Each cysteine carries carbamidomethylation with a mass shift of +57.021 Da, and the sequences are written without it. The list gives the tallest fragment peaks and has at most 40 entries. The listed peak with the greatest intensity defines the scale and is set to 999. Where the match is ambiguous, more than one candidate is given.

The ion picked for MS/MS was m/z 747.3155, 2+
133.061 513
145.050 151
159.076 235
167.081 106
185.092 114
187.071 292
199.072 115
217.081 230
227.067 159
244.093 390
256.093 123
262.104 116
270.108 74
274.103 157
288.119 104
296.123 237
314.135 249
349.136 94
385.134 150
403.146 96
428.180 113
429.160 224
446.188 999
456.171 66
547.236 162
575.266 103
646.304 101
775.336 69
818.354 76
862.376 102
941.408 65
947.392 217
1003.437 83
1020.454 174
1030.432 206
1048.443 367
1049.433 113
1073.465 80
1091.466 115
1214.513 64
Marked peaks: 133.061 (y1), 262.104 (y2), 349.136 (y3), 446.188 (y4), 547.236 (y5), 1020.454 (y9), 187.071 (b2), 274.103 (b3), 403.146 (b4), 818.354 (b8), 947.392 (b9), 1048.443 (b10), 244.093 (y2-H2O), 428.180 (y4-H2O), 429.160 (y4-NH3), 1073.465 (y10-H2O), 256.093 (b3-H2O), 385.134 (b4-H2O), 456.171 (b5-H2O), 1030.432 (b10-H2O), 1214.513 (b12-H2O), 159.076 (a2), 167.081 (int(PS-H2O)), 185.092 (int(PS)), 199.072 (int(SE-H2O)), 217.081 (int(SE)), 270.108 (int(ASE-H2O)), 288.119 (int(ASE)), 296.123 (int(PSE-H2O)), 314.135 (int(PSE))
Putative peptide: DASEASKEETPSEN
Match probability: 99%
Modified residues: none; Intensity explained: 85%; Backbone bonds with an ion: 10 of 13; Cleavage: one end was not made by the enzyme; Residues whose order the peaks leave open: D1-A2, S6-E8

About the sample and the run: Proteins were digested with trypsin. Measured on Q Exactive.